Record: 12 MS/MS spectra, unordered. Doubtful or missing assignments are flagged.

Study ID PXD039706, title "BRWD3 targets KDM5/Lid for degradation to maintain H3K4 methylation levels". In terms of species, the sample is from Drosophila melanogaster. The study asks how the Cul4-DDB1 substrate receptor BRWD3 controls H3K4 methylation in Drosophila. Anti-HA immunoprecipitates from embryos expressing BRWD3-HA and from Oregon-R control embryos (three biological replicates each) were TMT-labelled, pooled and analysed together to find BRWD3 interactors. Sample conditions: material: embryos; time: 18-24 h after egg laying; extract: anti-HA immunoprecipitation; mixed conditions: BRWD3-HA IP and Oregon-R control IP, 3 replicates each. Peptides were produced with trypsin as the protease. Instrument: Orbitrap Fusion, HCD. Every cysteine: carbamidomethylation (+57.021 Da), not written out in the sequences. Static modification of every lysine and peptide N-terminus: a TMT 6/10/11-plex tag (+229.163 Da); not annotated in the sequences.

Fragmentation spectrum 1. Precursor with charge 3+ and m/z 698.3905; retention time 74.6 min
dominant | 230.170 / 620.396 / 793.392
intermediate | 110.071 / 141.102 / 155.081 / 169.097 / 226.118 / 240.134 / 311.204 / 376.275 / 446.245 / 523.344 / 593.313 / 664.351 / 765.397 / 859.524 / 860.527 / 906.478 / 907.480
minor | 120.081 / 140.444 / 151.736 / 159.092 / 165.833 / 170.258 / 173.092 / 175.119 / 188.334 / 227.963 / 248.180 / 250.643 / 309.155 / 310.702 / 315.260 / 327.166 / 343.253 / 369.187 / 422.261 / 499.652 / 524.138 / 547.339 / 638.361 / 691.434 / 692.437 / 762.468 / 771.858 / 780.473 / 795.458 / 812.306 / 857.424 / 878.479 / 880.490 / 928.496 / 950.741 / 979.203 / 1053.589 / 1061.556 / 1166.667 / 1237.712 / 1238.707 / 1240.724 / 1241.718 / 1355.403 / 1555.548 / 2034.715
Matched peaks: y(1) +K (376.275), y(2) +F (523.344), y(3) +P (620.396), y(3)(2+) (310.702), y(4) +A (691.434), y(5) +A (762.468), y(6) +P (859.524), b(2) +TD (446.245), b(3) +F (593.313), b(4) +A (664.351), b(5) +E (793.392), b(6) +L (906.478), a(5) (765.397), a(6) (878.479), int(PGA) (226.118), int(PAA) (240.134), int(PGAT) (327.166), imm(F) (120.081), cleaved tag (230.170), y(3)(2+)+i (311.204), y(4)+i (692.437), y(6)+i (860.527), b(6)+i (907.480)
Peptide matches:
  TDFAELPGATPAAPFK via the M+2 peak (secure)

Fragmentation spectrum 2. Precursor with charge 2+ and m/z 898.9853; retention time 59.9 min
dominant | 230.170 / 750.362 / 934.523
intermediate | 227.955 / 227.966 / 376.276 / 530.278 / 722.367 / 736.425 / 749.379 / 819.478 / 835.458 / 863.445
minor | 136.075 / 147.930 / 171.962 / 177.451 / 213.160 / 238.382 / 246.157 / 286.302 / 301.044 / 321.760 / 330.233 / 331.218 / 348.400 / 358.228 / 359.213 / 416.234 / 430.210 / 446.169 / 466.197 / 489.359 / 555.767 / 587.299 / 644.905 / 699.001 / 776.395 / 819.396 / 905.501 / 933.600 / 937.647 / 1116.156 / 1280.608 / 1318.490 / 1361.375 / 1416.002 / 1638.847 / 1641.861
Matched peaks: y(1) +K (376.276), y(2) +L (489.359), y(4) +SC (736.425), y(6) +PT (934.523), b(1) +Q[+0.9840] (359.213), b(2) +G (416.234), b(3) +N (530.278), b(4) +G (587.299), b(5) +Y (750.362), b(6) +I (863.445), a(1) (331.218), a(5) (722.367), int(PTSC) (446.169), imm(Y) (136.075), cleaved tag (230.170)
Peptide matches:
  Q[+0.9840]GNGYIPTSCLK (probable)
  QGN[+0.9840]GYIPTSCLK (outside chance)
Too few site-determining ions to place the modification firmly.

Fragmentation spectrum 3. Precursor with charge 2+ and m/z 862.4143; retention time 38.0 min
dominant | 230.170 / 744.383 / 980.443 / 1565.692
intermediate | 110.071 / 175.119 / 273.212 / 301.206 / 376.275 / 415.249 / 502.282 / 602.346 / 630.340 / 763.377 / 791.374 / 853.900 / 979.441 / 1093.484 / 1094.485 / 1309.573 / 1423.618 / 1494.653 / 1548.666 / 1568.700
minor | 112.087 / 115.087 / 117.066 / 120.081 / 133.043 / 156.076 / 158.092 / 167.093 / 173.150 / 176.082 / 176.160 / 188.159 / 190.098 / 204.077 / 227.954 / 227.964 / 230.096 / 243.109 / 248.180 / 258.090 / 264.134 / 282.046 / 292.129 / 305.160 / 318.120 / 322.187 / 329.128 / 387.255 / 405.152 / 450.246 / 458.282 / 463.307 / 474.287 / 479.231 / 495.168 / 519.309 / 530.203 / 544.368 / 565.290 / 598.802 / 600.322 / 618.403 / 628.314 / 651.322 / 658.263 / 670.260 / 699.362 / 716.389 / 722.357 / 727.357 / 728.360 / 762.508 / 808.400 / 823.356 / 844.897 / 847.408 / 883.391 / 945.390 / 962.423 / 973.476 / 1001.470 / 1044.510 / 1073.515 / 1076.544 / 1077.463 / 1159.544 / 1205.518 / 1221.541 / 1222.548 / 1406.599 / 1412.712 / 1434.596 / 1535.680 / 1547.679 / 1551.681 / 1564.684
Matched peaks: y(1) +R (175.119), y(2) +F (322.187), y(3) +Q (450.246), y(5) +SN (651.322), y(6) +A (722.357), y(8) +PC (979.441), y(9) +N (1093.484), y(10) +Q (1221.541), b(1) +A (301.206), b(2) +N (415.249), b(3) +S (502.282), b(4) +Q (630.340), b(5) +N (744.383), b(7) +PC (1001.470), b(9) +AS (1159.544), y(1)-NH3 (158.092), y(2)-NH3 (305.160), y(8)-NH3 (962.423), b(5)-NH3 (727.357), a(1) (273.212), a(2) (387.255), a(3) (474.287), a(4) (602.346), a(5) (716.389), a(7) (973.476), int(PCA) (329.128), int(PCASN) (530.203), int(PCASNQ) (658.263), imm(R-NH3) (112.087), imm(F) (120.081), imm(C(cam)) (133.043), cleaved tag (230.170), b(5)-NH3+i (728.360), y(8)+i (980.443), y(9)+i (1094.485), y(10)+i (1222.548)
Peptide matches:
  ANSQNPCASNQFR via the M+1 peak (secure)

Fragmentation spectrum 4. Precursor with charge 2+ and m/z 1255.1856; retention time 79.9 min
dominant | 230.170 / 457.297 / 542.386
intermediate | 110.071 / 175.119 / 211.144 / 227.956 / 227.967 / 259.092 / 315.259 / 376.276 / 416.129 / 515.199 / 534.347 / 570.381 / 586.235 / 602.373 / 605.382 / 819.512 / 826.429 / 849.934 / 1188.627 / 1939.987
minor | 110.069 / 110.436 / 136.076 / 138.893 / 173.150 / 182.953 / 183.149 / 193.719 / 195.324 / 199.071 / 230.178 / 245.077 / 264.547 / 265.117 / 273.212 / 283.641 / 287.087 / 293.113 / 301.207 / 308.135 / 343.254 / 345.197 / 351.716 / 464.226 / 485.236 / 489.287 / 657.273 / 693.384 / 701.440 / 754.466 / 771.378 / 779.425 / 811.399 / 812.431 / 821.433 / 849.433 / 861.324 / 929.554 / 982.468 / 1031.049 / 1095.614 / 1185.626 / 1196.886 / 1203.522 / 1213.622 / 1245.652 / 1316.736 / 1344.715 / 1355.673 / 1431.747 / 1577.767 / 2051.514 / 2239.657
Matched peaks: y(1) +K (376.276), y(3) +GT (534.347), y(4) +A (605.382), y(6) +TI (819.512), b(1) +I (343.254), b(2) +N (457.297), b(3) +I (570.381), b(5) +PS (754.466), b(9) (1213.622), y(5)-NH3 (701.440), a(1) (315.259), a(3) (542.386), a(9) (1185.626), cleaved tag (230.170)
Peptide matches:
  INIPSQSDESEFITIAGTK via the M+1 peak (secure)

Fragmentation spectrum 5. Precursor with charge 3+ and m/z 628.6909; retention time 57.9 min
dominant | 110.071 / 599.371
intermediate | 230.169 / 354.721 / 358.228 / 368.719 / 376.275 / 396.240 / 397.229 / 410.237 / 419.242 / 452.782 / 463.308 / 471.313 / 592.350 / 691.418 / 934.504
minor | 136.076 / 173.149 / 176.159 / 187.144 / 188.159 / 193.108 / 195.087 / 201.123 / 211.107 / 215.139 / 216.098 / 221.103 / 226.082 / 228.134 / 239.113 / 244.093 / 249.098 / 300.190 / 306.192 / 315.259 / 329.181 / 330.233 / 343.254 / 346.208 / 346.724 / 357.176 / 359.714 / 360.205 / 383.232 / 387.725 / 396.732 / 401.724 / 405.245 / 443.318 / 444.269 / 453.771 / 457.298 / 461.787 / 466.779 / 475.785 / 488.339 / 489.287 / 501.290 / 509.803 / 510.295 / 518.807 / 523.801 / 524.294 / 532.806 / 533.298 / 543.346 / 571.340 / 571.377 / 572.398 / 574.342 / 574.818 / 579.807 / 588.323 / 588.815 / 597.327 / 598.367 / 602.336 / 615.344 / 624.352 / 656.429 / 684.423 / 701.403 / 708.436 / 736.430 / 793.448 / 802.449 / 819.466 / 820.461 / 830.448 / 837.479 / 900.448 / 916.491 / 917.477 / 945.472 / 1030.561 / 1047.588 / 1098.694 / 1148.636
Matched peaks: y(1) +K (376.275), y(2) +S (463.308), y(3) +Q[+0.9840] (592.350), y(4) +V (691.418), y(5) +E (820.461), y(6) +N (934.504), y(7) +L (1047.588), y(7)(2+) (524.294), y(8) +T (1148.636), y(8)(2+) (574.818), b(1) +Q (358.228), b(2) +L (471.313), b(3) +Q (599.371), b(4) +H (736.430), b(4)(2+) (368.719), b(5) +T (837.479), b(5)(2+) (419.242), b(6)(2+) +L (475.785), b(7)(2+) +N (532.806), b(8)(2+) +E (597.327), y(3)-H2O (574.342), y(5)-H2O (802.449), y(5)-H2O(2+) (401.724), y(6)-H2O (916.491), y(6)-NH3 (917.477), y(7)-NH3 (1030.561), b(4)-H2O(2+) (359.714), b(4)-NH3(2+) (360.205), b(5)-H2O (819.466), b(5)-H2O(2+) (410.237), b(6)-H2O(2+) (466.779), b(7)-H2O(2+) (523.801), b(8)-H2O(2+) (588.323), b(8)-NH3(2+) (588.815), a(1) (330.233), a(2) (443.318), a(3) (571.377), a(4) (708.436), int(TL-CO) (187.144), int(TL) (215.139), int(NE-CO) (216.098), int(HT-H2O) (221.103), int(NE-H2O) (226.082), int(LN) (228.134), int(HT) (239.113), int(NE) (244.093), int(TLN) (329.181), int(LNE) (357.176), imm(H) (110.071), cleaved tag (230.169)
Peptide matches:
  QLQHTLNEVQ[+0.9840]SK (secure)

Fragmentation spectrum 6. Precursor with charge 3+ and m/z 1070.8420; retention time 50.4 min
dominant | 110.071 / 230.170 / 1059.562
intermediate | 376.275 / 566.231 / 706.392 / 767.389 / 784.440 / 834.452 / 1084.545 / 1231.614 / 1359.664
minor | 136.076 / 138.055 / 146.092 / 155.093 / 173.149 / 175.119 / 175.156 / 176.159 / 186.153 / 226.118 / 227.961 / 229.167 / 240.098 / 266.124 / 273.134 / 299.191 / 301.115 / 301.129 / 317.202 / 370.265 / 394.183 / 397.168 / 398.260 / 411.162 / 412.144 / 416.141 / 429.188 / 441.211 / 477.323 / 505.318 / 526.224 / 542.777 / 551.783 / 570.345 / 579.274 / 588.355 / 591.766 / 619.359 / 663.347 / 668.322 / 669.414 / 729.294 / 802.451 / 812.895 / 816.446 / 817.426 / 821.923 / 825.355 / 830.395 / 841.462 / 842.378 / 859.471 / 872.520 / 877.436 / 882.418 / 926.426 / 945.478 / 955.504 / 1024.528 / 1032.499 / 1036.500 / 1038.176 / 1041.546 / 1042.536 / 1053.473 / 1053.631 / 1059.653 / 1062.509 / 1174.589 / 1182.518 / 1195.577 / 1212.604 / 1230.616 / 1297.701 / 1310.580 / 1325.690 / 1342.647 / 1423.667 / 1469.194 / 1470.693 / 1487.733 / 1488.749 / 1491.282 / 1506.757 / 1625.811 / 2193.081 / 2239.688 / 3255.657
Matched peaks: y(1) +K (376.275), y(2) +E (505.318), y(3) +N (619.359), y(4) +S (706.392), y(5) +Q (834.452), y(7) +PQ (1059.562), y(8) +D (1174.589), y(9) +G (1231.614), y(10) +Q (1359.664), y(11) +Q (1487.733), y(12)(2+) +H (812.895), b(1) +S[+79.9663] (397.168), b(4) +VTA (668.322), b(5) +V (767.389), b(6) +D (882.418), b(8) +GN (1053.473), b(9) +E (1182.518), b(10) +Q (1310.580), b(11) +L (1423.667), b(14)(2+) +YHQ (926.426), y(5)-H2O (816.446), y(5)-NH3 (817.426), y(6)-NH3 (945.478), y(7)-H2O (1041.546), y(7)-NH3 (1042.536), y(10)-NH3 (1342.647), y(11)-NH3 (1470.693), b(2)-H3PO4 (398.260), b(3)-H2O (579.274), b(4)-H3PO4 (570.345), b(5)-H3PO4 (669.414), b(6)-H3PO4 (784.440), b(7)-H3PO4 (841.462), b(8)-H3PO4 (955.504), b(9)-H3PO4 (1084.545), b(10)-H3PO4 (1212.604), b(11)-H3PO4 (1325.690), b(12)-H3PO4 (1488.749), b(13)-H3PO4 (1625.811), b(14)-H3PO4(2+) (877.436), precursor-H3PO4(3+) (1038.176), int(PQ) (226.118), int(HQ) (266.124), int(YH-CO) (273.134), int(GNE) (301.115), int(YH) (301.129), int(HQQ) (394.183), int(DGNE) (416.141), int(YHQ) (429.188), int(PQQS) (441.211), imm(H) (110.071), imm(Y) (136.076), cleaved tag (230.170)
Peptide matches:
  S[+79.9663]VTAVDGNEQLYHQQGDPQQSNEK (secure)

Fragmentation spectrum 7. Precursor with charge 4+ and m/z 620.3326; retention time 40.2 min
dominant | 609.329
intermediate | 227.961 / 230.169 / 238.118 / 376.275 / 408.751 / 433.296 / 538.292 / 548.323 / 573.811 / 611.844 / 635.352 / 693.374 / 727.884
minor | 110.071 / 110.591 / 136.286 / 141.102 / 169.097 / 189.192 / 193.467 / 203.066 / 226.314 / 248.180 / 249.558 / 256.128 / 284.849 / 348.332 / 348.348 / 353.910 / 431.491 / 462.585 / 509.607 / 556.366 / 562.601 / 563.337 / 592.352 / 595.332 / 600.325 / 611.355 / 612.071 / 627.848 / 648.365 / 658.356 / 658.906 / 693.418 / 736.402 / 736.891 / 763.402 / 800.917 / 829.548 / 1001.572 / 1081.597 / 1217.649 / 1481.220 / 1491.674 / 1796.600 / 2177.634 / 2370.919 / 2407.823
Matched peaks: y(1) +K (376.275), y(2) +G (433.296), y(3) +D (548.323), y(4) +S (635.352), y(5) +T (736.402), b(3)(2+) +NKN[+0.9840] (408.751), b(6)(2+) +GSD (538.292), b(7)(2+) +A (573.811), b(8) +A (1217.649), b(8)(2+) (609.329), b(10)(2+) +PA (693.374), b(11)(2+) +S (736.891), b(13)(2+) +AG (800.917), b(8)-H2O(2+) (600.325), b(11)-H2O(2+) (727.884), b(12)-H2O(2+) (763.402), int(AP-CO) (141.102), int(AP) (169.097), int(SD) (203.066), int(PAS-H2O) (238.118), int(PAS) (256.128), cleaved tag (230.169)
Peptide matches:
  NKN[+0.9840]GSDAAPASAGAATSDGK (probable)
  N[+0.9840]KNGSDAAPASAGAATSDGK (outside chance)
Too few site-determining ions to place the modification firmly.

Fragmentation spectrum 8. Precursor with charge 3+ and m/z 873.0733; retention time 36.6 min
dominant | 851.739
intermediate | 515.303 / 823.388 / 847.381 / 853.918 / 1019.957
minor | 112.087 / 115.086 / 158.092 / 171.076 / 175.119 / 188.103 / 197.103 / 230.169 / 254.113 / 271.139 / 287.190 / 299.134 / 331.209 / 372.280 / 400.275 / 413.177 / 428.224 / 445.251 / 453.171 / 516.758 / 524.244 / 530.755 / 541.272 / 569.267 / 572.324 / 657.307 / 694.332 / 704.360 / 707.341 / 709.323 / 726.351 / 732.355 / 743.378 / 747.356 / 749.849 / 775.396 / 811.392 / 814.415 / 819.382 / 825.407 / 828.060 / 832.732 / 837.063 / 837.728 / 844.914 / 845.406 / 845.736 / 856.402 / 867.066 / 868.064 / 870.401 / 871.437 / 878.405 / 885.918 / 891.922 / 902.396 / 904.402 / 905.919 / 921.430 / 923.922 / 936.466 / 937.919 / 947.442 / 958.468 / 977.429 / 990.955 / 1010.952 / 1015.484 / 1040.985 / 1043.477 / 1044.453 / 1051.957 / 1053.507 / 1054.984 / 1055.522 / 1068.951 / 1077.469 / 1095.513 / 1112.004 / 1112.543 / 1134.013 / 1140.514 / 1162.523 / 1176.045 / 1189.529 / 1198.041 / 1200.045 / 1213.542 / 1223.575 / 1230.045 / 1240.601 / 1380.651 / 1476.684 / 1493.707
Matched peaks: y(1) +R (175.119), y(3) +GV (331.209), y(4) +N (445.251), y(7) +P[+15.9949]GQ (743.378), y(8) +A (814.415), y(9) +G (871.437), y(10) +S (958.468), y(11) +P (1055.522), y(12) +G (1112.543), y(13) +Q (1240.601), y(18)(2+) (885.918), y(21)(2+) +GCD (1051.957), b(1) +G (287.190), b(2) +I (400.275), b(3) +D (515.303), b(4) +G (572.324), b(5) +C (732.355), b(6) +D (847.381), b(7) +G (904.402), b(8)(2+) +R (530.755), b(16)(2+) (902.396), b(17)(2+) +A (937.919), y(1)-NH3 (158.092), y(4)-NH3 (428.224), y(7)-NH3 (726.351), y(12)-NH3 (1095.513), y(13)-NH3 (1223.575), y(15)-CH4SO (1380.651), y(16)-CH4SO (1493.707), y(18)-CH4SO(2+) (853.918), y(21)-CH4SO(2+) (1019.957), b(8)-NH3 (1043.477), b(10)-NH3 (1213.542), a(2) (372.280), a(5) (704.360), a(6) (819.382), precursor-CH4SO(3+) (851.739), precursor-H2O(3+) (867.066), int(NGV) (271.139), int(P[+15.9949]GQ) (299.134), int(P[+15.9949]GQN) (413.177), int(P[+15.9949]GQNGV) (569.267), imm(R-NH3) (112.087), cleaved tag (230.169)
Peptide matches:
  GIDGCDGRP[+15.9949]GM[+15.9949]QGPSGAP[+15.9949]GQNGVR (favoured)

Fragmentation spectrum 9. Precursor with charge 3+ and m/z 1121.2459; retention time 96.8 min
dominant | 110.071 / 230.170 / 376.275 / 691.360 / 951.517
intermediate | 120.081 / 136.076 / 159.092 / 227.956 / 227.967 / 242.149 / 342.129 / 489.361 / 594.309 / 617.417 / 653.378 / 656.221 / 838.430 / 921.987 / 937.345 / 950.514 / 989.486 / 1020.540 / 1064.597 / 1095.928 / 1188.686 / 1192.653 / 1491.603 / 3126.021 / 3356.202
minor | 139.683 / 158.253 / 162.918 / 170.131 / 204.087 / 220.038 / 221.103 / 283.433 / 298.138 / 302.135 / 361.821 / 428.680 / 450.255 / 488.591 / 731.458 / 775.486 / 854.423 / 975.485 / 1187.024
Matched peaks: y(1) +K (376.275), y(2) +I (489.361), y(3) +Q (617.417), y(4) +N (731.458), b(5) (691.360), b(6) +F (838.430), b(7) +I (951.517), b(8) +I (1064.597), b(9) +Q (1192.653), int(IQ) (242.149), imm(H) (110.071), imm(F) (120.081), cleaved tag (230.170)
Peptide matches:
  GAFADFIIQHLQEGNEEEEELNQIK via the M+2 peak (probable)

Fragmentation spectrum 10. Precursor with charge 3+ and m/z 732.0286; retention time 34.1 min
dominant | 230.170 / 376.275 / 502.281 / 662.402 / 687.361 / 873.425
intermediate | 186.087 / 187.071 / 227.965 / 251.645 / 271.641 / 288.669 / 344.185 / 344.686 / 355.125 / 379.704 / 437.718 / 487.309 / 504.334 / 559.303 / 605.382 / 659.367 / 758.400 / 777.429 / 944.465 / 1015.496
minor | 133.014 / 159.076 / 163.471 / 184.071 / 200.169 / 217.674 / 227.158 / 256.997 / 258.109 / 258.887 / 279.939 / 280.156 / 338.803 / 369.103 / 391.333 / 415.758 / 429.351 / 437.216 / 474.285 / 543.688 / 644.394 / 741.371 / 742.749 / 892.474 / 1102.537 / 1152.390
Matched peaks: y(1) +K (376.275), y(2) +Q (504.334), y(3) +T (605.382), y(4) +G (662.402), y(5) +N[+0.9840] (777.429), b(3) +GSQ (502.281), b(4) +G (559.303), b(5) +Q (687.361), b(6) +A (758.400), b(7) +D (873.425), b(8) +A (944.465), b(9) +A (1015.496), b(10) +S (1102.537), y(2)-NH3 (487.309), y(4)-H2O (644.394), b(6)-NH3 (741.371), a(3) (474.285), a(5) (659.367), int(AS) (159.076), int(QG) (186.087), int(AD) (187.071), int(ADA) (258.109), cleaved tag (230.170)
Peptide matches:
  GSQGQADAASSNNN[+0.9840]GTQK (probable)

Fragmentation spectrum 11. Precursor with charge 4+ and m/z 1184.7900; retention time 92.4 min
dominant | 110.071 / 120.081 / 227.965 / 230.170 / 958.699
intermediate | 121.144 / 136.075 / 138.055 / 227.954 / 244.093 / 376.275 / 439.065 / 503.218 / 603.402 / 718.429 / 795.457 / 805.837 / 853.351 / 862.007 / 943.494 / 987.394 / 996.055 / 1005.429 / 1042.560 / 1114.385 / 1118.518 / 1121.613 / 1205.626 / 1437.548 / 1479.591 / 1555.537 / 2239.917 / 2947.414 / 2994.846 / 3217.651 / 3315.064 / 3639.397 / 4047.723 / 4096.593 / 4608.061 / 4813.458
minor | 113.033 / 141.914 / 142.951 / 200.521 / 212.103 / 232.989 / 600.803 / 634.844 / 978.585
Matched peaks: y(1) +K (376.275), y(3) +NL (603.402), y(4) +D (718.429), y(6) +FL (978.585), b(6) (1005.429), b(6)(2+) (503.218), b(7) +I (1118.518), imm(H) (110.071), imm(F) (120.081), cleaved tag (230.170)
Peptide matches:
  TCHFDDIHSSCDGPQDHDDNCELMLLNEATFLDNLK via the M+1 peak (uncertain)

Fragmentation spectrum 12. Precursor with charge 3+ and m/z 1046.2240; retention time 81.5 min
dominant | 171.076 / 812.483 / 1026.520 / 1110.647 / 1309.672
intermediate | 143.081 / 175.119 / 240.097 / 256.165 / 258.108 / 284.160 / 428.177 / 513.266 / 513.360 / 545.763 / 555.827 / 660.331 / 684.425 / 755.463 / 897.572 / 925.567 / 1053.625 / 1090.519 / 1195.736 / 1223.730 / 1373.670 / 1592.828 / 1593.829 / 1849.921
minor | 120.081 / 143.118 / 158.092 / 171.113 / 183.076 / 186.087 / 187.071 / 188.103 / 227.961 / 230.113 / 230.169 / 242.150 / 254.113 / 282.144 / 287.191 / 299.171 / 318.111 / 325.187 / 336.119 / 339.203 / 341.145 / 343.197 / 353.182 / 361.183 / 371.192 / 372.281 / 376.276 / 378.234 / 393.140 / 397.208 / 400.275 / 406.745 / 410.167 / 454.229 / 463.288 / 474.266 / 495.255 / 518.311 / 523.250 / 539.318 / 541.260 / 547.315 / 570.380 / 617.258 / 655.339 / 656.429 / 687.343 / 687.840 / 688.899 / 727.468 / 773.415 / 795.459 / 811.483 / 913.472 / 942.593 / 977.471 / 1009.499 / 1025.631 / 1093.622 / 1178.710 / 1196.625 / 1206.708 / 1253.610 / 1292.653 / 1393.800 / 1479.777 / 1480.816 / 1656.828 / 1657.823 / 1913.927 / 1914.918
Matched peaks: y(1) +R (175.119), y(3) +GE (361.183), y(4) +I (474.266), y(6) +GE (660.331), y(7) +I (773.415), y(9) +GM[+15.9949] (977.471), y(10) +P[+15.9949] (1090.519), y(10)(2+) (545.763), y(13) +P[+15.9949]GL (1373.670), y(13)(2+) (687.343), y(16) +P[+15.9949]GI (1656.828), y(19) +P[+15.9949]GS (1913.927), b(1) +G (287.191), b(2) +L (400.275), b(3) +L (513.360), b(4) +G (570.380), b(5) +N (684.425), b(6) +A (755.463), b(7) +G (812.483), b(8) +L (925.567), b(9) +Q (1053.625), b(10) +G (1110.647), b(11) +L (1223.730), b(13) +P[+15.9949]G (1393.800), y(1)-NH3 (158.092), y(9)-CH4SO (913.472), y(10)-CH4SO (1026.520), y(12)-CH4SO (1196.625), y(13)-CH4SO (1309.672), y(13)-CH4SO(2+) (655.339), y(15)-CH4SO (1479.777), y(16)-CH4SO (1592.828), y(19)-CH4SO (1849.921), b(7)-NH3 (795.459), b(10)-NH3 (1093.622), b(11)-NH3 (1206.708), a(2) (372.281), a(5) (656.429), a(6) (727.468), a(8) (897.572), a(9) (1025.631), a(11) (1195.736), int(P[+15.9949]G-CO) (143.081), int(LG-CO) (143.118), int(P[+15.9949]G) (171.076), int(LG) (171.113), int(NA) (186.087), int(GE) (187.071), int(P[+15.9949]GS-H2O) (240.097), int(LQ) (242.150), int(P[+15.9949]GS) (258.108), int(GLP[+15.9949]) (284.160), int(GLQ) (299.171), int(P[+15.9949]GM[+15.9949]) (318.111), int(LP[+15.9949]GS) (371.192), int(P[+15.9949]GIP[+15.9949]) (397.208), int(P[+15.9949]GSP[+15.9949]G) (428.177), int(P[+15.9949]GIP[+15.9949]G) (454.229), int(P[+15.9949]GSP[+15.9949]GI) (541.260), int(P[+15.9949]GM[+15.9949]IGE) (617.258), cleaved tag (230.169), y(13)(2+)+i (687.840), y(16)-CH4SO+i (1593.829), y(16)+i (1657.823), y(19)+i (1914.918)
Peptide matches:
  GLLGNAGLQGLP[+15.9949]GSP[+15.9949]GIP[+15.9949]GLP[+15.9949]GM[+15.9949]IGEIGER (favoured)